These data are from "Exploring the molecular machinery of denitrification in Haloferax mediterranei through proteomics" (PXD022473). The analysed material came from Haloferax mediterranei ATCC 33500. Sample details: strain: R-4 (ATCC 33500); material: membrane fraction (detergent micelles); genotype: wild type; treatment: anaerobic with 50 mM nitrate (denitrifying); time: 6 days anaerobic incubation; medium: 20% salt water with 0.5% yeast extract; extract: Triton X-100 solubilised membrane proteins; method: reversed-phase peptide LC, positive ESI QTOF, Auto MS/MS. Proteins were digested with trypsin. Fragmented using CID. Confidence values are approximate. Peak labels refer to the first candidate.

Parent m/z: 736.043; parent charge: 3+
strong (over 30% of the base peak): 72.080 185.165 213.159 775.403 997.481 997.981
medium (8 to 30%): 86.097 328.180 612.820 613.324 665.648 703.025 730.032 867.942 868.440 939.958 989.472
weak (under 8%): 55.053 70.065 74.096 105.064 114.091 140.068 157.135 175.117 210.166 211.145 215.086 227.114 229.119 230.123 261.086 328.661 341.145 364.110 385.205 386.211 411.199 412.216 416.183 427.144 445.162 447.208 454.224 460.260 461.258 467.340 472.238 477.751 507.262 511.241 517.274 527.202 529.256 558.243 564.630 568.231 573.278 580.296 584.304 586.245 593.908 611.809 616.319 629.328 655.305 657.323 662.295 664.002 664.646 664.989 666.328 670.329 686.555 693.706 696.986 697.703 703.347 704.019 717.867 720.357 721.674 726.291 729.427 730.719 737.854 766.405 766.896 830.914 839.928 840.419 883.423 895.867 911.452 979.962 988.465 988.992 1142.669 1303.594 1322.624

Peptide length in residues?
21 residues long.

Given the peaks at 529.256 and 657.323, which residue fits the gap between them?
gap=128.067; residue=glutamine (Q); residue mass=128.059

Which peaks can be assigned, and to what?
ion	m/z
y1 +R	175.117
y3 +ER	460.260
y6(2+) +VPD	386.211
y10(2+)	584.304
y11(2+) +G	612.820
y12(2+) +D	670.329
y14(2+) +PI	775.403
y16(2+) +GQ	867.942
y17(2+) +S	911.452
y18(2+) +G	939.958
y19(2+) +D	997.481
b2 +VL	213.159
b4 +DG	385.205
b5 +S	472.238
b6 +G	529.256
b7 +Q	657.323
b14	1322.624
y5-NH3	655.305
y13-H2O(2+)	717.867
y14-H2O(2+)	766.405
y14-NH3(2+)	766.896
y15-NH3(2+)	830.914
y19-H2O(2+)	988.465
b5-H2O	454.224
b6-H2O	511.241
a2	185.165
parent-H2O(3+)	730.032
int PI	211.145
int LD	229.119
int GGPE	341.145
Imm-P	70.065
Imm-V	72.080
Imm-L/I	86.097
y16(2+) iso1	868.440
y19(2+) iso1	997.981

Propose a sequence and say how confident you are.
1. VLDGSGQPIDGGPEIVPDERR, secure, 99%

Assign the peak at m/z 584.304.
The annotation at m/z 584.304 is y10(2+), which stands for the last 10 residues (GPEIVPDERR), charge 2+.

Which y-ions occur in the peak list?
y1, y3, y6, y10, y11, y12, y14, y16, y17, y18 and y19.

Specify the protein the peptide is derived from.
A-type ATP synthase subunit B (atpB, I3R1D2), residues 87 to 107.